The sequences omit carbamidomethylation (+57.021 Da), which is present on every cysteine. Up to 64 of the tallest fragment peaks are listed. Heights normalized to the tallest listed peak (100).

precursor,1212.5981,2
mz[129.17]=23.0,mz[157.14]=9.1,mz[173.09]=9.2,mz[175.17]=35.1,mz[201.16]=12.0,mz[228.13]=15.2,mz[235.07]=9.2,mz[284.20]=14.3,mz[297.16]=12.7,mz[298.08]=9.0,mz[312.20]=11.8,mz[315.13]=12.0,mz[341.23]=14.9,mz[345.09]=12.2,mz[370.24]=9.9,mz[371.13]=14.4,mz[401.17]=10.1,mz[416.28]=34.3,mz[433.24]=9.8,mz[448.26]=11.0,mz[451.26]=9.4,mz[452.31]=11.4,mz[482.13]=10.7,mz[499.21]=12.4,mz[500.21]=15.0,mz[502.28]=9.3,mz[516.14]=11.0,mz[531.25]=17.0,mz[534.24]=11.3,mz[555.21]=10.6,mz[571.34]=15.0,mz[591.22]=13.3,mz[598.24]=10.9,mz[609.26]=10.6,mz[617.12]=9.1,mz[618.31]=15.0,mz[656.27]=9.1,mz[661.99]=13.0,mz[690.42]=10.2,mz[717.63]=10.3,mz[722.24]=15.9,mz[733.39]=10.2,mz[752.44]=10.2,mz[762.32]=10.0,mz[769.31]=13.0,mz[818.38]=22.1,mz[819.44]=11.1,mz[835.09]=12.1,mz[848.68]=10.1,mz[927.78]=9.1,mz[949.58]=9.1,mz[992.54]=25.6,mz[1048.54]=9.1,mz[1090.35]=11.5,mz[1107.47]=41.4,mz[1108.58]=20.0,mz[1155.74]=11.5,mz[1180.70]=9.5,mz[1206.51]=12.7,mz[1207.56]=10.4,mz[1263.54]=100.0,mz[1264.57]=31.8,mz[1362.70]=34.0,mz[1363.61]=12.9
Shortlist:
1. VQSATEYGILVGVDSSAESDAAVR, 99%
Chemical formula: C102H166N28O40 | Calculated mass: 2423.1816 Da | Precursor mass error: +0.0 ppm | Share of listed intensity explained: 51% | Backbone bonds with an ion: 13 of 23 | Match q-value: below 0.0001 | Protein's organism: Mycolicibacterium smegmatis | Residues whose order the peaks leave open: V1-Q2, A4-I9, S15-E18, A22-V23
Assignments:
mz[129.17]=23.0 [unassigned],mz[157.14]=9.1 [y1-H2O],mz[173.09]=9.2 [unassigned],mz[175.17]=35.1 [y1],mz[201.16]=12.0 [unassigned],mz[228.13]=15.2 [b2],mz[235.07]=9.2 [unassigned],mz[284.20]=14.3 [unassigned],mz[297.16]=12.7 [b3-H2O],mz[298.08]=9.0 [unassigned],mz[312.20]=11.8 [unassigned],mz[315.13]=12.0 [b3],mz[341.23]=14.9 [unassigned],mz[345.09]=12.2 [y3],mz[370.24]=9.9 [unassigned],mz[371.13]=14.4 [unassigned],mz[401.17]=10.1 [unassigned],mz[416.28]=34.3 [y4],mz[433.24]=9.8 [unassigned],mz[448.26]=11.0 [unassigned],mz[451.26]=9.4 [unassigned],mz[452.31]=11.4 [unassigned],mz[482.13]=10.7 [unassigned],mz[499.21]=12.4 [unassigned],mz[500.21]=15.0 [unassigned],mz[502.28]=9.3 [unassigned],mz[516.14]=11.0 [unassigned],mz[531.25]=17.0 [y5],mz[534.24]=11.3 [unassigned],mz[555.21]=10.6 [unassigned],mz[571.34]=15.0 [unassigned],mz[591.22]=13.3 [unassigned],mz[598.24]=10.9 [b6-H2O],mz[609.26]=10.6 [unassigned],mz[617.12]=9.1 [unassigned],mz[618.31]=15.0 [y6],mz[656.27]=9.1 [unassigned],mz[661.99]=13.0 [unassigned],mz[690.42]=10.2 [unassigned],mz[717.63]=10.3 [unassigned],mz[722.24]=15.9 [unassigned],mz[733.39]=10.2 [unassigned],mz[752.44]=10.2 [unassigned],mz[762.32]=10.0 [b7-NH3],mz[769.31]=13.0 [unassigned],mz[818.38]=22.1 [y8 or b8-H2O],mz[819.44]=11.1 [unassigned],mz[835.09]=12.1 [unassigned],mz[848.68]=10.1 [unassigned],mz[927.78]=9.1 [unassigned],mz[949.58]=9.1 [b9],mz[992.54]=25.6 [y10],mz[1048.54]=9.1 [unassigned],mz[1090.35]=11.5 [unassigned],mz[1107.47]=41.4 [y11],mz[1108.58]=20.0 [y11 iso1],mz[1155.74]=11.5 [unassigned],mz[1180.70]=9.5 [unassigned],mz[1206.51]=12.7 [y12],mz[1207.56]=10.4 [y12 iso1],mz[1263.54]=100.0 [y13],mz[1264.57]=31.8 [y13 iso1],mz[1362.70]=34.0 [y14],mz[1363.61]=12.9 [y14 iso1]

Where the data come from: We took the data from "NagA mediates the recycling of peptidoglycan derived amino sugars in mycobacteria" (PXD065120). organism=Mycolicibacterium smegmatis. Sample details: material: whole cells; medium: Middlebrook 7H9; time: mid-exponential phase (OD600 0.8); genotype: nagA deletion mutant. The protease here was trypsin. Run on Orbitrap Fusion. Fragment m/z values are accurate only to about 0.5.